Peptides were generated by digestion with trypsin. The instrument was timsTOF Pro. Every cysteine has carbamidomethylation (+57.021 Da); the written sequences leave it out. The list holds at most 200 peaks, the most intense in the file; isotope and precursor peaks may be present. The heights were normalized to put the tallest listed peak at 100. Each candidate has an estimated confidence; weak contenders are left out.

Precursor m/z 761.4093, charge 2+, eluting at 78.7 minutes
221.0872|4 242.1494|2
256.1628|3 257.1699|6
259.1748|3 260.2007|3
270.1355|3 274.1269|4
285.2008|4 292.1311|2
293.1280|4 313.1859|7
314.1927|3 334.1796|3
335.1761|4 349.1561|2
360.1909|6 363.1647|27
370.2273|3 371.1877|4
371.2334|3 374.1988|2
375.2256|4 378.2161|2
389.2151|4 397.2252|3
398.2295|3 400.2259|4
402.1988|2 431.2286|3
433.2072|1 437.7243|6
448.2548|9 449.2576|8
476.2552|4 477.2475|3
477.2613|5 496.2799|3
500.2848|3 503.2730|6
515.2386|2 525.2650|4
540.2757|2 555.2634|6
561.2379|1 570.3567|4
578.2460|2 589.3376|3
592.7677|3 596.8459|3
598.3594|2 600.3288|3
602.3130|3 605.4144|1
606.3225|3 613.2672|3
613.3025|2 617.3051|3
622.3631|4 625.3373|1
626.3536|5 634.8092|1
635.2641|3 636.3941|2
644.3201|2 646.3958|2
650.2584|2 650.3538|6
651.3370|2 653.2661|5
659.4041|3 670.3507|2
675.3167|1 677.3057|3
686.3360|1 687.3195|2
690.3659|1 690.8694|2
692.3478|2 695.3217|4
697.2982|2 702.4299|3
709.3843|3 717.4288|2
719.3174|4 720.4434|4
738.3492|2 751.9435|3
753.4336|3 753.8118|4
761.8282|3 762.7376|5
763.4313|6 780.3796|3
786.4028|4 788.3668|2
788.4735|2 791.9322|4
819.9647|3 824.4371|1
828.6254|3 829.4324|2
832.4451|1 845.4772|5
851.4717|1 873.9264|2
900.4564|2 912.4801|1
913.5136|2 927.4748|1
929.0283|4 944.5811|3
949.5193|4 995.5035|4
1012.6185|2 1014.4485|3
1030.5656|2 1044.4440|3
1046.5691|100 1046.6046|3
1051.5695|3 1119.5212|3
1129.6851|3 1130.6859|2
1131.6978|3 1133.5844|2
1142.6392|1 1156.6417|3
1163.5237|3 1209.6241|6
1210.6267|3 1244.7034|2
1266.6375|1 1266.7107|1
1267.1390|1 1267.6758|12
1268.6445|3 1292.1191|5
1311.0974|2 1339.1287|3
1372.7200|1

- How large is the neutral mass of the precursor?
  1520.804 Da, calculated as (m/z − 1.00728) × 2.

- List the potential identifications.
  AAIGYPWIFNEIK (0.99)

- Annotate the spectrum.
  int AIG 242.1494
b3 256.1628
y2 260.2007
b4 313.1859
y3-18 371.2334
int PWI 397.2252
int IGYP 431.2286
a5 448.2548
b5 476.2552
y4 503.2730
y5 650.3538
y11^2+ 690.3659
y11^2+ isotope 690.8694
y6 763.4313
y7 949.5193
y8 1046.5691
b10 1133.5844
y9 1209.6241
y9 isotope 1210.6267
y10 1266.6375